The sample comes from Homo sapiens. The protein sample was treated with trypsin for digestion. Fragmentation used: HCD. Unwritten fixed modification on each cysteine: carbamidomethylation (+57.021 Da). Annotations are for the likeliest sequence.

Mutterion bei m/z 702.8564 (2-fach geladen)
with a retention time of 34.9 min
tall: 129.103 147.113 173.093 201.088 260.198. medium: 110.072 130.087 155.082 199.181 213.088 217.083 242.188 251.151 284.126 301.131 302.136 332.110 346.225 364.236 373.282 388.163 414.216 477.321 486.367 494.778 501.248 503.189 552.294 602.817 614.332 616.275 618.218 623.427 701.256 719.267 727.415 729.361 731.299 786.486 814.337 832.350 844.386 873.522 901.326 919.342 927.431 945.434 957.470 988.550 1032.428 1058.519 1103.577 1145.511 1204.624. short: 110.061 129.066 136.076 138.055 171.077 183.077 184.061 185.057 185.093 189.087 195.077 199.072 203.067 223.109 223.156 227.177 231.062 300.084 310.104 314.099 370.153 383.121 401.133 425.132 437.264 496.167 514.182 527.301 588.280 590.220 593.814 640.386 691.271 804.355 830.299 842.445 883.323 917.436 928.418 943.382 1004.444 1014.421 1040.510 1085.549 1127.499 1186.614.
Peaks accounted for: 147.113 y1+ | 260.198 y2+ | 373.282 y3+ | 486.367 y4+ | 623.427 y5+ | 786.486 y6+ | 873.522 y7+ | 437.264 y7++ | 988.550 y8+ | 494.778 y8++ | 1103.577 y9+ | 552.294 y9++ | 1204.624 y10+ | 602.817 y10++ | 201.088 b2+ | 302.136 b3+ | 919.342 b8+ | 1032.428 b9+ | 1145.511 b10+ | 129.103 y1-H2O+ | 130.087 y1-NH3+ | 242.188 y2-H2O+ | 1186.614 y10-H2O+ | 593.814 y10-H2O++ | 183.077 b2-H2O+ | 284.126 b3-H2O+ | 514.182 b5-H2O+ | 1014.421 b9-H2O+ | 1127.499 b10-H2O+ | 173.093 a2+ | 185.057 internal DS-H2O | 189.087 internal TN(deam)-CO | 199.072 internal TN(deam)-H2O | 199.181 internal II-CO | 203.067 internal DS | 217.083 internal TN(deam) | 223.156 internal HI-CO | 227.177 internal II | 231.062 internal N(deam)D | 251.151 internal HI | 301.131 internal YH | 314.099 internal TN(deam)D-H2O | 332.110 internal TN(deam)D | 364.236 internal HII | 370.153 internal SYH-H2O | 388.163 internal SYH | 414.216 internal YHI | 477.321 internal HIIL | 501.248 internal SYHI | 503.189 internal DSYH | 527.301 internal YHII | 110.072 imm. H | 136.076 imm. Y
First choice: AETN(deam)DSYHIILK (confident)
Modified residues: deamidation on N4; Monoisotopic mass: 1403.6933 Da; Explained intensity: 68%; Bond coverage: 10 of 11; Taxon: Homo sapiens; Neutral mass: 1403.698 Da; Order not shown by the fragments: A1-E2